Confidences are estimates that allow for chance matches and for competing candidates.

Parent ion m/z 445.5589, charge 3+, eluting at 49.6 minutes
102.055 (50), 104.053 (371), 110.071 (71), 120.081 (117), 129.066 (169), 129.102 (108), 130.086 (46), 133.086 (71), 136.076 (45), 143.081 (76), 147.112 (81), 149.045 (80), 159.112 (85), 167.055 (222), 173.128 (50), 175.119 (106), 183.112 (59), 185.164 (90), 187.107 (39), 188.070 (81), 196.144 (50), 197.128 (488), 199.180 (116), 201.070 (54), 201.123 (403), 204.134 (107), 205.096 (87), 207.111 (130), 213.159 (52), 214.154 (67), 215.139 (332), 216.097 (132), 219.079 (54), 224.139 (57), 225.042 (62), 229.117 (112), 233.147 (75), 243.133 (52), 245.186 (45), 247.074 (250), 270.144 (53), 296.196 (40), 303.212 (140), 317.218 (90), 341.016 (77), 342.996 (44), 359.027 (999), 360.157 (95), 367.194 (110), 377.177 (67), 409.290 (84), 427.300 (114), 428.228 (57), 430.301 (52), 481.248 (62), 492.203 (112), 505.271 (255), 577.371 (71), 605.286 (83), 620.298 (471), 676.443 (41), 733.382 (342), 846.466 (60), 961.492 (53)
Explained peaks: 102.055 (a1+), 104.053 (immonium M), 129.102 (y1-H2O+), 130.086 (y1-NH3+), 147.112 (y1+), 215.139 (a2+), 243.133 (b2+), 303.212 (y2+), 360.157 (int. IMD), 367.194 (y6++), 481.248 (y8++), 505.271 (y4+), 620.298 (y5+), 733.382 (y6+), 846.466 (y7+), 961.492 (y8+)
Assignment: EIMDIIDSDRK
Estimated confidence: 0.99
Error: +0.1 ppm | Protein match: FACT complex subunit spt16 (dre4, Q8IRG6) | Species: Drosophila melanogaster | Precursor neutral mass: 1333.655 Da

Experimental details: The sample under study is from Drosophila melanogaster. Protease used: trypsin. The instrument was Q Exactive, and the fragmentation method was HCD.